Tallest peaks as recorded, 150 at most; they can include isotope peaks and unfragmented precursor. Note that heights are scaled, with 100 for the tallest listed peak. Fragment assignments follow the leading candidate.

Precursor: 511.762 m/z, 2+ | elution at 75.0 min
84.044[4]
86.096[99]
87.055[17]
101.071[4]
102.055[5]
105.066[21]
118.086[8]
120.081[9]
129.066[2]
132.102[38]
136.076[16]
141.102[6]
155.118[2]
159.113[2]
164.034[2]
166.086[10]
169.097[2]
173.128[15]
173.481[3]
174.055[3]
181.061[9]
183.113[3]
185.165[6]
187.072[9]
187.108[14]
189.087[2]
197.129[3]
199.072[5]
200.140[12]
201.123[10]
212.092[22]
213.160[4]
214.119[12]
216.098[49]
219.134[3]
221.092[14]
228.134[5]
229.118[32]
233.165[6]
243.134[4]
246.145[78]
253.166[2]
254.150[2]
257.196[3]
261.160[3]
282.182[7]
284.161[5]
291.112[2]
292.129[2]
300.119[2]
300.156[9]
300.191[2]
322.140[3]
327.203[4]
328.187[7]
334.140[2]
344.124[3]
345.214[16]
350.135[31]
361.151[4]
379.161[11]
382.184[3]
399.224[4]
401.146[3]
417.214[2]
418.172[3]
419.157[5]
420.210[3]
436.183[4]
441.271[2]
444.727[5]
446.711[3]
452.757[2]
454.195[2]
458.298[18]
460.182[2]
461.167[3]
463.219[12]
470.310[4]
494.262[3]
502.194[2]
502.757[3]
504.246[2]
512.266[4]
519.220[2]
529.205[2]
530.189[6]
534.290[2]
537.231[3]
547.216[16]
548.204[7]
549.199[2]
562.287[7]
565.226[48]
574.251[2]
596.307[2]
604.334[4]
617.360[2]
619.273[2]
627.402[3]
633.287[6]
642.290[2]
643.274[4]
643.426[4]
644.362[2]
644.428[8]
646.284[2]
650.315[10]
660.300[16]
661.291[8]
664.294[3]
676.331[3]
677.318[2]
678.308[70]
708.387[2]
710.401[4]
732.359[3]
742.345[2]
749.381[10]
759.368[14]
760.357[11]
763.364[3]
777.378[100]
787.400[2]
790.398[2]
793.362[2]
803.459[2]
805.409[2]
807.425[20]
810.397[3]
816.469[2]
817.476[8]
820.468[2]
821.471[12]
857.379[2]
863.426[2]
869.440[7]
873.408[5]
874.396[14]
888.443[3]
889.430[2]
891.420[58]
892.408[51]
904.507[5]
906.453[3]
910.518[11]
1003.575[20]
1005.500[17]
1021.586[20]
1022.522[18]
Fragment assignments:
132.102 y1
246.145 y2
345.214 y3
458.298 y4
644.362 y6
807.425 y7
216.098 b2
379.161 b3
436.183 b4
565.226 b5
678.308 b6
777.378 b7
891.420 b8
228.134 y2-H2O
229.118 y2-NH3
327.203 y3-H2O
328.187 y3-NH3
441.271 y4-NH3
790.398 y7-NH3
199.072 b2-NH3
361.151 b3-H2O
418.172 b4-H2O
419.157 b4-NH3
547.216 b5-H2O
548.204 b5-NH3
660.300 b6-H2O
759.368 b7-H2O
760.357 b7-NH3
873.408 b8-H2O
874.396 b8-NH3
537.231 a5
650.315 a6
749.381 a7
863.426 a8
502.757 parent-H2O²⁺
1022.522 parent
185.165 internal IV-CO
187.072 internal GE
213.160 internal IV
214.119 internal VN
221.092 internal YG
243.134 internal EI
292.129 internal QY
300.156 internal GEI
350.135 internal YGE
399.224 internal GEIV
463.219 internal YGEI
84.044 imm E-H2O
86.096 imm L/I
87.055 imm N
101.071 imm Q
102.055 imm E
136.076 imm Y
Potential peptides:
- SQYGEIVNI - 0.99
Bonds covered: 7 of 8; Measured neutral mass: 1021.509 Da; Order not fixed by the main ion series: S1-Q2
Looks chimeric with: FLTEINSTV/2 at m/z 512.27, with y1 118.086, y2 219.134, b2 261.160, y4 420.210, b5 604.334, b7 805.409, b8 906.453

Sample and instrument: The sample was prepared from Homo sapiens. The sample: run type: fraction series; strain: SK-N-MC expressing HLA-A*02:01; material: cells; health: Ewing sarcoma; treatment: untreated; extract: HLA class I peptides (bb7.2 immunoprecipitation); fraction: 1. No protease was used to prepare these peptides. The mass spectrometer used for acquisition was Orbitrap Fusion.